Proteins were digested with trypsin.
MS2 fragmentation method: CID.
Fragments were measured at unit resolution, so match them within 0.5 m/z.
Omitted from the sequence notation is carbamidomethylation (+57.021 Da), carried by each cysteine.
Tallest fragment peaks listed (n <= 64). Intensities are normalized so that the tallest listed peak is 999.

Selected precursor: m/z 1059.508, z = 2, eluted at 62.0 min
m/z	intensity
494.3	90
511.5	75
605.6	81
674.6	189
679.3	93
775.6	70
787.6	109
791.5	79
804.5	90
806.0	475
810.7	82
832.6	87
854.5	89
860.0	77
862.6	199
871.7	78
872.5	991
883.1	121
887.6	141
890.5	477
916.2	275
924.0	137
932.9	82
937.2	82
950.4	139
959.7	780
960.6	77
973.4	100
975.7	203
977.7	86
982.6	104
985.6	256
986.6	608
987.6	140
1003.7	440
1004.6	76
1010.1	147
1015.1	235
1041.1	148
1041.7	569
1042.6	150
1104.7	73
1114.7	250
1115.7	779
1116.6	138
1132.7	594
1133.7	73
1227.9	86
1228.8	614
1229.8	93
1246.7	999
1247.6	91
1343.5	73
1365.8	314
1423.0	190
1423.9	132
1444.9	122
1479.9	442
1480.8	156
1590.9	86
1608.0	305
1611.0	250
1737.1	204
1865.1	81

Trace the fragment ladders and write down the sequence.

The 2+ precursor ion, m/z 1059.508, has neutral mass 2117.001 Da.

Series: y; read from: C-terminus; start: water plus a proton (19.018):
y(n) 511.5: +492.5 = a gap, left open
y(n) 674.6: +163.1 = Y
y(n) 775.6: +101.0 = T
y(n) 872.5: +96.9 = P
y(n) 986.6: +114.1 = N
y(n) 1115.7: +129.1 = E
y(n) 1228.8: +113.1 = L/I
y(n) 1365.8: +137.0 = H
y(n) 1423.0: +57.2 = G
y(n) 1479.9: +56.9 = G
y(n) 1611.0: +131.1 = M
How far from the last y ion to MH+? 507.0 = a gap, left open

Series: b; read from: N-terminus; start: a proton (1.007):
b(n) 890.5: +889.5 = a gap, left open
b(n) 1003.7: +113.2 = L/I
b(n) 1132.7: +129.0 = E
b(n) 1246.7: +114.0 = N
b(n) 1444.9: +198.2 = a mass that would fit P + T, or V + V
b(n) 1608.0: +163.1 = Y
b(n) 1737.1: +129.1 = E
b(n) 1865.1: +128.0 = K/Q
Mass difference, last b ion to MH+ minus H2O: 234.9 = a gap, left open

Together the steps give [507.0]MGGHLENPTYE(K/Q)[234.9], with each open stretch written as its mass. L = Leu or Ile.

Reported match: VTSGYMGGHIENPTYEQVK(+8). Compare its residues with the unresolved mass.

507.0: VTSGY, 507.233 by calculation
234.9: VK(+8), 235.178 by calculation
Whole peptide: calculated 2116.998 Da, measured 2117.001.

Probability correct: 99%
Peaks accounted for: 511.5: y4 | 674.6: y5 | 775.6: y6 | 804.5: b15^2 | 806.0: y14^2 | 872.5: y7 | 887.6: y15^2 | 890.5: b9 | 916.2: y16^2 | 959.7: y17^2 | 975.7: a10 | 982.6: b18^2 | 985.6: b10-H2O | 986.6: y8 | 987.6: y8+i | 1003.7: b10 | 1004.6: b10+i | 1010.1: y18^2 | 1104.7: a11 | 1114.7: b11-H2O | 1115.7: y9 | 1116.6: y9+i | 1132.7: b11 | 1133.7: b11+i | 1228.8: y10 | 1229.8: y10+i | 1246.7: b12 | 1247.6: b12+i | 1365.8: y11 | 1423.0: y12 | 1423.9: y12+i | 1444.9: b14 | 1479.9: y13 | 1480.8: y13+i | 1590.9: b15-NH3 | 1608.0: b15 | 1611.0: y14 | 1737.1: b16 | 1865.1: b17